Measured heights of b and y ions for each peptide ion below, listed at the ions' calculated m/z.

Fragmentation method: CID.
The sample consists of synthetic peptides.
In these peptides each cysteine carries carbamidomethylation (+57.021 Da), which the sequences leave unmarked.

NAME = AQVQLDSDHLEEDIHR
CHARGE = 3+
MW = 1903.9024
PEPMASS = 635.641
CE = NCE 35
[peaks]
200.10/0.082 <b2>
213.13/0.007 <y3^2+>
299.17/0.058 <b3>
312.18/0.013 <y2>
335.17/0.006 <y5^2+>
425.26/0.022 <y3>
427.23/0.027 <b4>
456.23/0.026 <y7^2+>
497.73/0.019 <b9^2+>
524.76/0.023 <y8^2+>
540.29/0.043 <y4>
540.31/0.043 <b5>
554.28/0.038 <b10^2+>
582.28/0.055 <y9^2+>
655.34/0.007 <b6>
669.33/0.014 <y5>
683.31/0.146 <y11^2+>
683.32/0.146 <b12^2+>
739.85/0.197 <y12^2+>
740.83/0.061 <b13^2+>
742.37/0.019 <b7>
797.37/0.017 <b14^2+>
798.37/0.023 <y6>
803.88/0.334 <y13^2+>
853.41/1.000 <y14^2+>
857.40/0.013 <b8>
911.46/0.039 <y7>
917.44/0.006 <y15^2+>
994.46/0.014 <b9>
1048.52/0.007 <y8>
1107.54/0.003 <b10>
1236.59/0.002 <b11>
1250.58/0.002 <y10>
1365.60/0.001 <y11>
1365.63/0.001 <b12>
1480.66/0.001 <b13>

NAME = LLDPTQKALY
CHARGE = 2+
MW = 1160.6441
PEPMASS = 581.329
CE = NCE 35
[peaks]
182.08/0.187 <y1>
227.18/0.142 <b2>
295.17/0.141 <y2>
311.68/0.001 <y5^2+>
342.20/0.252 <b3>
362.21/0.006 <y6^2+>
366.20/0.006 <y3>
398.73/0.007 <b7^2+>
410.73/0.062 <y7^2+>
434.25/0.316 <b8^2+>
439.26/0.007 <b4>
468.25/0.276 <y8^2+>
490.79/1.000 <b9^2+>
494.30/0.033 <y4>
524.79/0.030 <y9^2+>
540.30/0.015 <b5>
622.36/0.020 <y5>
668.36/0.061 <b6>
723.40/0.018 <y6>
796.46/0.033 <b7>
820.46/0.465 <y7>
867.49/0.517 <b8>
935.48/0.431 <y8>
980.58/0.808 <b9>
1048.57/0.005 <y9>

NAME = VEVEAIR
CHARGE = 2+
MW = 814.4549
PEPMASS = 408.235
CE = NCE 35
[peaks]
175.12/0.027 <y1>
229.12/0.493 <b2>
288.20/0.025 <y2>
294.18/0.043 <y5^2+>
328.19/0.077 <b3>
359.24/0.071 <y3>
457.23/0.023 <b4>
488.28/0.211 <y4>
528.27/0.012 <b5>
587.35/1.000 <y5>
641.35/0.017 <b6>
716.39/0.063 <y6>

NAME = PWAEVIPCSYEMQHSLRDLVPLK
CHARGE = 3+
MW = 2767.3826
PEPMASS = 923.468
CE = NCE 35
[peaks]
284.14/0.051 <b2>
285.20/0.004 <y5^2+>
355.18/0.051 <b3>
357.25/0.093 <y3>
456.32/0.027 <y4>
477.31/0.007 <y8^2+>
484.22/0.091 <b4>
569.40/0.031 <y5>
583.29/0.160 <b5>
589.36/0.017 <y10^2+>
653.39/0.051 <y11^2+>
684.43/0.030 <y6>
696.37/0.160 <b6>
783.43/0.067 <y13^2+>
793.42/0.123 <b7>
840.53/0.053 <y7>
864.88/0.060 <b14^2+>
908.40/0.066 <b15^2+>
908.47/0.066 <y15^2+>
953.45/0.044 <b8>
953.61/0.044 <y8>
964.94/0.035 <b16^2+>
988.49/0.046 <y16^2+>
1037.02/1.000 <y17^2+>
1040.49/0.030 <b9>
1040.65/0.030 <y9>
1093.56/0.462 <y18^2+>
1100.50/0.044 <b18^2+>
1143.09/0.256 <y19^2+>
1157.04/0.063 <b19^2+>
1177.71/0.036 <y10>
1203.55/0.018 <b10>
1206.58/0.154 <b20^2+>
1207.61/0.256 <y20^2+>
1243.13/0.468 <y21^2+>
1255.10/0.030 <b21^2+>
1305.76/0.023 <y11>
1311.65/0.035 <b22^2+>
1332.59/0.033 <b11>
1336.17/0.030 <y22^2+>
1436.80/0.025 <y12>
1463.63/0.011 <b12>
1565.85/0.007 <y13>
1728.91/0.007 <y14>
1928.87/0.006 <b16>

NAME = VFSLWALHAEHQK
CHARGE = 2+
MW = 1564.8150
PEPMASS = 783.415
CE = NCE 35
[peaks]
247.14/0.049 <b2>
275.17/0.043 <y2>
334.18/0.098 <b3>
375.19/0.022 <y6^2+>
412.23/0.337 <y3>
431.73/0.013 <y7^2+>
447.26/0.037 <b4>
467.25/0.046 <y8^2+>
513.28/0.032 <b9^2+>
541.27/0.189 <y4>
560.29/0.212 <y9^2+>
612.31/0.537 <y5>
616.83/0.175 <y10^2+>
633.34/0.129 <b5>
646.33/0.126 <b11^2+>
660.35/0.742 <y11^2+>
704.38/0.171 <b6>
710.36/1.000 <b12^2+>
733.88/0.273 <y12^2+>
749.37/0.886 <y6>
817.46/0.122 <b7>
862.45/0.572 <y7>
933.49/0.826 <y8>
954.52/0.357 <b8>
1025.56/0.297 <b9>
1119.57/0.518 <y9>
1154.60/0.403 <b10>
1232.65/0.052 <y10>
1291.66/0.402 <b11>
1319.69/0.101 <y11>
1419.72/0.093 <b12>
1466.75/0.002 <y12>

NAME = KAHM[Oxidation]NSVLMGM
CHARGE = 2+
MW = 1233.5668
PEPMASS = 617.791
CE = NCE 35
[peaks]
200.14/0.011 <b2>
207.08/0.044 <y2>
299.64/0.008 <b5^2+>
337.20/0.031 <b3>
338.12/0.114 <y3>
343.16/0.007 <b6^2+>
392.69/0.056 <b7^2+>
449.23/0.467 <b8^2+>
451.20/0.085 <y4>
484.23/0.044 <b4>
514.75/1.000 <b9^2+>
518.22/0.033 <y9^2+>
543.27/0.405 <b10^2+>
550.27/0.028 <y5>
553.74/0.052 <y10^2+>
598.28/0.044 <b5>
637.30/0.014 <y6>
685.31/0.033 <b6>
751.35/0.029 <y7>
784.38/0.216 <b7>
897.46/0.441 <b8>
898.38/0.175 <y8>
1028.50/0.081 <b9>
1035.44/0.038 <y9>
1085.52/0.024 <b10>
1106.48/0.022 <y10>